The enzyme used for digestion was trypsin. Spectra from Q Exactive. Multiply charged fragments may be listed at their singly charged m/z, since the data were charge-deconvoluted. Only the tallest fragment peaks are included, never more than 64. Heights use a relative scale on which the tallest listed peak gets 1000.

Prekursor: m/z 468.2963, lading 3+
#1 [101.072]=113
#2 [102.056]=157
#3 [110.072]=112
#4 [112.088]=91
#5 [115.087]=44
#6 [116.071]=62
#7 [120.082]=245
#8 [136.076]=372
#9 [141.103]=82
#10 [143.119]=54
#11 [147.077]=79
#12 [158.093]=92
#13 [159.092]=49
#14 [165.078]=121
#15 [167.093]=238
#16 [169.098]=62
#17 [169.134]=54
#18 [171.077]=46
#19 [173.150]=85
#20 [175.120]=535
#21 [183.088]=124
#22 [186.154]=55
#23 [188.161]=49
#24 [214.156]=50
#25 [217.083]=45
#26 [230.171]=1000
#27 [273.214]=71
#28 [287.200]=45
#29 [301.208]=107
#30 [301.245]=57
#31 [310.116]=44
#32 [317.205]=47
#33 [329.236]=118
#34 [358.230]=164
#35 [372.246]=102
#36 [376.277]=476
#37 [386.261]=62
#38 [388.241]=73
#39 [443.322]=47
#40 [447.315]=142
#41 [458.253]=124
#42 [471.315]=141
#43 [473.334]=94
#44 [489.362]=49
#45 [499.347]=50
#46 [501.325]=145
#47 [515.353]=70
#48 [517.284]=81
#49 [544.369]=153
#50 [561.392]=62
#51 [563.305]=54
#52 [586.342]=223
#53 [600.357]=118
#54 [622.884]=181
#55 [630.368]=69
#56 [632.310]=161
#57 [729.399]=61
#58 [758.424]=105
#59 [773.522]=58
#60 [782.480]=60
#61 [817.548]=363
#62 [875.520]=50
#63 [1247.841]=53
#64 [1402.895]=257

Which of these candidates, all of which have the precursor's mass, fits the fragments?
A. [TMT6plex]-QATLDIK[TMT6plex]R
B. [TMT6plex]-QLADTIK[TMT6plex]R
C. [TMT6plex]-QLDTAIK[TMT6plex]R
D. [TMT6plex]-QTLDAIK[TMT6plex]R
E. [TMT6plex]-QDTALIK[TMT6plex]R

C = [TMT6plex]-QLDTAIK[TMT6plex]R. Matched ions (b and y): 3 for A, 4 for B, 6 for C, 3 for D and 3 for E.

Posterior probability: 95%
Fragment annotation:
* 101.07 = Imm-Q
* 112.09 = Imm-R-NH3
* 158.09 = y1-NH3
* 175.12 = y1
* 230.17 = cleaved tag
* 358.23 = b1
* 443.32 = a2
* 471.32 = b2
* 515.35 = y2-NH3
* 586.34 = b3
* 758.42 = b5
* 817.55 = y5